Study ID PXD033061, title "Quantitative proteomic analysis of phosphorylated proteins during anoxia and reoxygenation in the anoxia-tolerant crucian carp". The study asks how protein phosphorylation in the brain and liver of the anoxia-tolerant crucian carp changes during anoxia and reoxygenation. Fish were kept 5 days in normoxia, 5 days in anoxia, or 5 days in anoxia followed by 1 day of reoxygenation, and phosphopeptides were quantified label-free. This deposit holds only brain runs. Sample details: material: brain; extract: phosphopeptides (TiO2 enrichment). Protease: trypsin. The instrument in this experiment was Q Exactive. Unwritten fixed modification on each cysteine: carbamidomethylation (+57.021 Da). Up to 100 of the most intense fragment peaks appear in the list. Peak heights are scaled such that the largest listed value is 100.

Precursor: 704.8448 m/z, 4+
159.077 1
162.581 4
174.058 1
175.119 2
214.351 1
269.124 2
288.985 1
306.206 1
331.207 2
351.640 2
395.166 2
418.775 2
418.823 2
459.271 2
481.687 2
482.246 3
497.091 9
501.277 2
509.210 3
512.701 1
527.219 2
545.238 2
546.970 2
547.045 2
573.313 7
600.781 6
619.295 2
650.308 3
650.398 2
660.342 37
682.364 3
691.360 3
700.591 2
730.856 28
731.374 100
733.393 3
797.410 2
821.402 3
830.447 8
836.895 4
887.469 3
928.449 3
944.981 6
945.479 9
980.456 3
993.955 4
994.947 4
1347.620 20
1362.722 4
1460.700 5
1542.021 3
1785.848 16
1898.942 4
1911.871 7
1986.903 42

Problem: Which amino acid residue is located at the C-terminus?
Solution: Arginine, R.

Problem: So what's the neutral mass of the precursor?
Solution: Applying (m/z − 1.00728) × 4 yields 2815.350 Da.

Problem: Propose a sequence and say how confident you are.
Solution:
1. RQNT[Phospho]IEQLHFIPGGGGSGGVASNQGVR, near certain, 99%

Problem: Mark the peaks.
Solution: 175.119 is y1, 331.207 is y3, 459.271 is y4, 573.313 is y5, 660.342 is y6, 731.374 is y7, 830.447 is y8, 887.469 is y9, 600.781 is b9^2, 1347.620 is b10, 1460.700 is b11, 730.856 is b11^2, 1785.848 is b16, 1986.903 is b19, 993.955 is b19^2, 482.246 is b4-H3PO4, 1362.722 is b11-H3PO4, 1911.871 is b18-H2O, 944.981 is b19-H3PO4^2, 700.591 is precursor-NH3^4, 159.077 is int. AS, 269.124 is int. PGGG, 945.479 is b19-H3PO4^2 M+1

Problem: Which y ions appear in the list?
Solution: y1, y3, y4, y5, y6, y7, y8 and y9.